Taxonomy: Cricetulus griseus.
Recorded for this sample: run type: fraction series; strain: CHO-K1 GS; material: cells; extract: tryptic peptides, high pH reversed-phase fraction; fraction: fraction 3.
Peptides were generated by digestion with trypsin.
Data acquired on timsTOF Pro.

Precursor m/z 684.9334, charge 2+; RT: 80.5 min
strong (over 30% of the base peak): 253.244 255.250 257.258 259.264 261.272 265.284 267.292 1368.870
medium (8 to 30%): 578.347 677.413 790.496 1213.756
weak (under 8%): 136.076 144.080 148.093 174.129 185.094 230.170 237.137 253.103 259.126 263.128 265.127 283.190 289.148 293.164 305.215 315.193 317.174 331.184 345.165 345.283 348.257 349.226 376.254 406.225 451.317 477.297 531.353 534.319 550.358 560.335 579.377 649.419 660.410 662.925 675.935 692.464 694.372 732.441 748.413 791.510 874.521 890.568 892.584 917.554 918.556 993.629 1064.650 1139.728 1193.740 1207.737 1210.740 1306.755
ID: (tmtpro)-ATTVLQK(tmtpro) (probable, 90%)
Explained intensity: 17% | Cleavages seen: 6 of 6 | Protein's organism: Cricetulus griseus | Neutral mass: 1367.852 Da | Stretches of unproven order: none
Fragment matches: 451.32 (y1), 579.38 (y2), 692.46 (y3), 892.58 (y5), 993.63 (y6), 376.25 (b1), 477.30 (b2), 578.35 (b3), 677.41 (b4), 790.50 (b5), 918.56 (b6), 560.34 (b3-18), 348.26 (a1), 550.36 (a3), 649.42 (a4), 675.94 (precursor-18^2), 1368.87 (precursor), 305.22 (cleaved tag)